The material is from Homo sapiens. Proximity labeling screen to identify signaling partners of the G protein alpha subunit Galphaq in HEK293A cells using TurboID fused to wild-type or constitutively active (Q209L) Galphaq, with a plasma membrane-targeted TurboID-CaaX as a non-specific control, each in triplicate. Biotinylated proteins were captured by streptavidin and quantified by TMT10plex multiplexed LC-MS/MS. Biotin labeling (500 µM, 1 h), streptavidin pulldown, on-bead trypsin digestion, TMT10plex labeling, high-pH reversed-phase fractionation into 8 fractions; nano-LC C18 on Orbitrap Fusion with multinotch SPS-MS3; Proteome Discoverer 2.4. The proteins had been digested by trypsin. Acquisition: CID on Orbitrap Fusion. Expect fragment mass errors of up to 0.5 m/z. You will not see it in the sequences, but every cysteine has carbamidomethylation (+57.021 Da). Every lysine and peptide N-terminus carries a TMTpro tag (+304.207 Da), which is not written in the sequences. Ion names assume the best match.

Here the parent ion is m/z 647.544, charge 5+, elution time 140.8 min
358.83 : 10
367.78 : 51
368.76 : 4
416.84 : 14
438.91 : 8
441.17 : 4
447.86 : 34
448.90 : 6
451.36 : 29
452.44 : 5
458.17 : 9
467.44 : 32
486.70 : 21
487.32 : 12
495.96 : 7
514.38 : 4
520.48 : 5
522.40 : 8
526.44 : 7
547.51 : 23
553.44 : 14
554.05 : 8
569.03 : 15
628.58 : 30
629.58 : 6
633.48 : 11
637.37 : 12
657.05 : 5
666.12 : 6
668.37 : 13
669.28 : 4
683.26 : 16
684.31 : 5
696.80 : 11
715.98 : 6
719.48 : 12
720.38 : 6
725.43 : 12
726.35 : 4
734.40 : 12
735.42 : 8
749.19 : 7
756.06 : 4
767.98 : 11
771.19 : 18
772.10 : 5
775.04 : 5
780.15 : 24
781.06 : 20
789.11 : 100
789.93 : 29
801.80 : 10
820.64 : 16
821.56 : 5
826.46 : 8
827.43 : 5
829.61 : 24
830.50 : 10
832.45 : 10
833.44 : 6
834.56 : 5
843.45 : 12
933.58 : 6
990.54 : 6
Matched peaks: y11(2+) at 789.11 | y4(2+) at 367.78 | y5(2+) at 447.86 | b6(2+) at 467.44 | y1 at 451.36 | b13(2+) at 780.15 | b14(2+) or y12-H2O(2+) at 829.61 | b2 at 547.51 | b13-H2O(2+) at 771.19 | b14-H2O(2+) at 820.64 | y7(2+) at 569.03 | y4 at 734.40 | y3 at 637.37 | b4 at 719.48 | y8(2+) at 633.48 | b5 at 832.45 | y2 at 522.40 | b4+i at 720.38 | b6 at 933.58 | b7 at 990.54 | b5+i at 833.44 | y1+i at 452.44
Top hit: LEGDLTGPSVGVEVPDVELECPDAK
ID confidence: 0.99
Mods: only the fixed ones | Chemical formula: C128[13C]14H231N29[15N]4O49S | From protein: Neuroblast differentiation-associated protein AHNAK (AHNAK, Q09666) | Neutral mass: 3232.684 Da | Residues the ladder does not order: L1-E2, G3-D4, P8-E13, P15-V17, L19-E20